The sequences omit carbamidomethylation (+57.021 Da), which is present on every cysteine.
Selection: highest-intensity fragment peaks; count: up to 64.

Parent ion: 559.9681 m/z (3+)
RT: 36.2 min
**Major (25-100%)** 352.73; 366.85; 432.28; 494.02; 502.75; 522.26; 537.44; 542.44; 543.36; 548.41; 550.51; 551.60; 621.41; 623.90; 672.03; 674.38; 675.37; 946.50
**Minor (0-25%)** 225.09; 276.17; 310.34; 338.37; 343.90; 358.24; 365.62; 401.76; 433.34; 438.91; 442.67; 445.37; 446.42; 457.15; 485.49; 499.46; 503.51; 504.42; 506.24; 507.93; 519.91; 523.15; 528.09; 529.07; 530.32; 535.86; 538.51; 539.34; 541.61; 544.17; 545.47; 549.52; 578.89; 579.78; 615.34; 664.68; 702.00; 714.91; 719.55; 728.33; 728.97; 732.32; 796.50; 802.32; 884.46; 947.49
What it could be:
- QHAGQPIGSQLEGVTR (very high, 99%)
Calculated monoisotopic mass: 1676.8594 Da | Error: +13.7 ppm | Explained intensity: 37% | Backbone bonds with an ion: 8 of 15 | Measured neutral mass: 1676.882 Da | Order not fixed by the main ion series: Q1-Q5, L11-E12, G13-V14, T15-R16
Peak assignments: {"276.17": "y2", "432.28": "y4", "674.38": "y6", "802.32": "y7", "445.37": "y8(2+)", "946.50": "y9", "530.32": "y10(2+)", "578.89": "y11(2+)", "522.26": "b5", "310.34": "b6(2+)", "732.32": "b7", "366.85": "b7(2+)", "438.91": "b9(2+)", "502.75": "b10(2+)", "623.90": "b12(2+)", "702.00": "b14(2+)", "550.51": "b11-18(2+)", "433.34": "y4 isotope", "675.37": "y6 isotope", "947.49": "y9 isotope"}

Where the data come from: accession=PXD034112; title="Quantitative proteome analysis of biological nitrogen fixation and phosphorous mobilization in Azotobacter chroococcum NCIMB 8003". Recorded for this sample: organism: Azotobacter chroococcum; strain: NCIMB 8003; material: cells. The peptides result from digestion with trypsin. Precursors were fragmented using CID; instrument: Orbitrap Fusion. Expect fragment mass errors of up to 0.5 m/z.